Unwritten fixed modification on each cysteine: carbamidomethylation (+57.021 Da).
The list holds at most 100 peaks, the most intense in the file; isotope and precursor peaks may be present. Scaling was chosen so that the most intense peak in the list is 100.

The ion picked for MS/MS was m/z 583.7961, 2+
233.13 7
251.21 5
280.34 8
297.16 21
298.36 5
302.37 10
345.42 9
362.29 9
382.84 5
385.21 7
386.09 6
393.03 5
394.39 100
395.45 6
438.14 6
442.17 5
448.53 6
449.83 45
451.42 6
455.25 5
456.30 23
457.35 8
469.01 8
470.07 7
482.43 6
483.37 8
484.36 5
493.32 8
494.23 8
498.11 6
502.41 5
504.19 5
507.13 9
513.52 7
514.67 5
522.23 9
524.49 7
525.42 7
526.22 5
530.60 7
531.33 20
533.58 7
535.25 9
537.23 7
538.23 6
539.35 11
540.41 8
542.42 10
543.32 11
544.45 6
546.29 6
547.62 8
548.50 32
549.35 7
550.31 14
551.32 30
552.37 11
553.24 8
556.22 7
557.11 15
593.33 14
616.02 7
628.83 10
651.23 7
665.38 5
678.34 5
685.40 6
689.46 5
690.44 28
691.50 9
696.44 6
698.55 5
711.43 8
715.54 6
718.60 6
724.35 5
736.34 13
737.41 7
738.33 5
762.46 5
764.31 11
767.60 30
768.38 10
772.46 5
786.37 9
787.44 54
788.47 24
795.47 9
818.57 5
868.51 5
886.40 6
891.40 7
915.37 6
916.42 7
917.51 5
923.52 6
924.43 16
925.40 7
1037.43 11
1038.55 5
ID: YSEPPHGLTR[+10.0083]
Estimated confidence: 99%
Error: +1.8 ppm
Intensity explained: 36%
Cleavages seen: 6 of 9
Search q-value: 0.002
Taxon: Homo sapiens
Precursor neutral mass: 1165.578 Da
Assignments:
m/z 233.13: b2-H2O
m/z 251.21: b2
m/z 297.16: y5^2
m/z 394.39: y7^2
m/z 449.83: y8-H2O^2
m/z 456.30: y4
m/z 457.35: y4 isotope
m/z 546.29: a5
m/z 556.22: b5-H2O
m/z 593.33: y5
m/z 690.44: y6
m/z 691.50: y6 isotope
m/z 711.43: b6
m/z 768.38: b7
m/z 787.44: y7
m/z 788.47: y7 isotope
m/z 916.42: y8
m/z 917.51: y8 isotope

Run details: Taxon: Homo sapiens. Enzyme: trypsin. Run on LTQ Orbitrap Velos, fragmented with CID. The fragment scans are low resolution (about ±0.5 m/z).